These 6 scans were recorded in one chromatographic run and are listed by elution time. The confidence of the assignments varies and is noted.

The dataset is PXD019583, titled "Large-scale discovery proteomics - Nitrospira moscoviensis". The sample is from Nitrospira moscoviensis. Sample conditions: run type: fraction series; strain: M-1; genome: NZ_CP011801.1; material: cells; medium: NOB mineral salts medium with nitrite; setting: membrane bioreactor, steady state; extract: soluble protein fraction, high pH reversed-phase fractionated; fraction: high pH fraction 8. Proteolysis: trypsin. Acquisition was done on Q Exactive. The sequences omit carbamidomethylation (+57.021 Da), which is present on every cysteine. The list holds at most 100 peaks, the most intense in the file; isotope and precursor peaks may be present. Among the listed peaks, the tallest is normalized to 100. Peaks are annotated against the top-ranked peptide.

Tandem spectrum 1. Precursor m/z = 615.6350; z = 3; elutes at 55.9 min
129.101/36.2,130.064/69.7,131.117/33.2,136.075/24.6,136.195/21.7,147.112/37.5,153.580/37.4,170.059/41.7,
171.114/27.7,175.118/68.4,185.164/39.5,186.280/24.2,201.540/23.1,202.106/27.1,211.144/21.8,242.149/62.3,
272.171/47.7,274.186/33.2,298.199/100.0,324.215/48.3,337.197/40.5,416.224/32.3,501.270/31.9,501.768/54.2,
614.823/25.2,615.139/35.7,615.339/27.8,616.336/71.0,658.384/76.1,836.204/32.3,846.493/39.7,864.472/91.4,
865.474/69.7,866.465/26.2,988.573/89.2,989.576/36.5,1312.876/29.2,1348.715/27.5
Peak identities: no ion series assigned
First choice: no reliable match
Measured neutral mass: 1843.883 Da

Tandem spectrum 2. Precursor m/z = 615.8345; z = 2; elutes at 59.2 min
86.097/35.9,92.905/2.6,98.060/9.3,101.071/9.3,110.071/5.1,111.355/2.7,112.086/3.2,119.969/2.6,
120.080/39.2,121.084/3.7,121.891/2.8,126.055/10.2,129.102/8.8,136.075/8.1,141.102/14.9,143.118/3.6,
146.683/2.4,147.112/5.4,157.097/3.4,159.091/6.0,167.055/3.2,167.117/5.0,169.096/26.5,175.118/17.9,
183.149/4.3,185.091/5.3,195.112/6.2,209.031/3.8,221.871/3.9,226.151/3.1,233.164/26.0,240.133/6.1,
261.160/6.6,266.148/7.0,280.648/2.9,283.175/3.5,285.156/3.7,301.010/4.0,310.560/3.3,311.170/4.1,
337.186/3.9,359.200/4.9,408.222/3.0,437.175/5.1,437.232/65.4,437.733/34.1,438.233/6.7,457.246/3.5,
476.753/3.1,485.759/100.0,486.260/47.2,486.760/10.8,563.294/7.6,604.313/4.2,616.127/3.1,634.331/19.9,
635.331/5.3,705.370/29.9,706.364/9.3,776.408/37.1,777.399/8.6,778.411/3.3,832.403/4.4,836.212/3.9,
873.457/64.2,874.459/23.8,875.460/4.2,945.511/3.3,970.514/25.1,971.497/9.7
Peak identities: no ion series assigned
First choice: no reliable match
Measured neutral mass: 1229.654 Da

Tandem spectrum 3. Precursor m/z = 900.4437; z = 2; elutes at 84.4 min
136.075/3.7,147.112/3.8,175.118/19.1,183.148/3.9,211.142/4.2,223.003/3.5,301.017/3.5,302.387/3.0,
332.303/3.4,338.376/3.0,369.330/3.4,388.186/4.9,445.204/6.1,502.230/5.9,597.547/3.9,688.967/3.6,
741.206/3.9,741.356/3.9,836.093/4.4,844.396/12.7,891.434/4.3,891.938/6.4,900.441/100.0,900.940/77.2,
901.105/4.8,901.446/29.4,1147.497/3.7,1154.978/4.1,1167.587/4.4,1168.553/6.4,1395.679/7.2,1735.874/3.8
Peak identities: no ion series assigned
First choice: unassigned
Measured neutral mass: 1798.873 Da

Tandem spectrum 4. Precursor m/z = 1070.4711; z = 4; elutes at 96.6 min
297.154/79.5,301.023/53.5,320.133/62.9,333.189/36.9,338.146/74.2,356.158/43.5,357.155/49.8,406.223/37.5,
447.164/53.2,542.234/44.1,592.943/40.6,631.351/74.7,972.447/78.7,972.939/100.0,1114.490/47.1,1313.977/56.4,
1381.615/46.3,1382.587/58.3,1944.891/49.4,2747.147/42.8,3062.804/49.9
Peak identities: no ion series assigned
First choice: not identified
Measured neutral mass: 4277.855 Da

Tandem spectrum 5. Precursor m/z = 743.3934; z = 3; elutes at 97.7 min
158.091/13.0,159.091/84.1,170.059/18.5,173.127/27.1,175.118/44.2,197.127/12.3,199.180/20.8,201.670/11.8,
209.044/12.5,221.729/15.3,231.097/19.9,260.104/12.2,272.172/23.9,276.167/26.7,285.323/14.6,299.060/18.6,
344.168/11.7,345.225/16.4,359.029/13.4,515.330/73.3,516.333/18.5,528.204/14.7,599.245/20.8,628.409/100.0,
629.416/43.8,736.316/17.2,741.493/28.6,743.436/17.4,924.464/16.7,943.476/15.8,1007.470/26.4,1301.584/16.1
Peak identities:
| m/z | ion |
|---|---|
| 175.12 | y1 |
| 345.23 | y3 |
| 515.33 | y5 |
| 628.41 | y6 |
| 741.49 | y7 |
| 158.09 | y1-NH3 |
| 528.20 | b5-H2O |
| 231.10 | internal-TE |
| 159.09 | W immonium |
| 516.33 | y5 13C |
| 629.42 | y6 13C |
First choice: ESSNQAKPTELDWIIGLAVR via the M+1 peak
Confidence in the match: 90%
Cleavages seen: 5 of 19; Measured neutral mass: 2227.158 Da (M+1 peak)

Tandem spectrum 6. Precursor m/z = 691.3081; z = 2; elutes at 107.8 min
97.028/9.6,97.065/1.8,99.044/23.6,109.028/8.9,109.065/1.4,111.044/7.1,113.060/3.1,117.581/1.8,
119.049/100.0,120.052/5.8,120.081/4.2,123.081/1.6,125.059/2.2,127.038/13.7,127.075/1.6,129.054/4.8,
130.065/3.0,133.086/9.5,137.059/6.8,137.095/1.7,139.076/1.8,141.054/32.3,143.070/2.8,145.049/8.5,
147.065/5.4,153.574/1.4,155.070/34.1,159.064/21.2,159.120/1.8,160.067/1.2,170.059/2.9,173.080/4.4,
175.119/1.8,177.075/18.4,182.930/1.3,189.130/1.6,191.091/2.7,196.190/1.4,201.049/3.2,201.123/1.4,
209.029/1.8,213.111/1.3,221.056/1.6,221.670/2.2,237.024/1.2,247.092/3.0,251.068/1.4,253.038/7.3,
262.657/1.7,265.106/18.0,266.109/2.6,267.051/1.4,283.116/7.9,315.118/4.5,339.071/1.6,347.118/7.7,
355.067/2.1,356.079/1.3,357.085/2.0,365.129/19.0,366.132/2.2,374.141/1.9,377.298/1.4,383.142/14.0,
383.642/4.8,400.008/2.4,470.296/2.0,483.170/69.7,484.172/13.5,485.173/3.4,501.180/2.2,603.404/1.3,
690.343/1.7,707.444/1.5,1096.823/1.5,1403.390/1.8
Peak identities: no ion series assigned
First choice: none found
Measured neutral mass: 1380.602 Da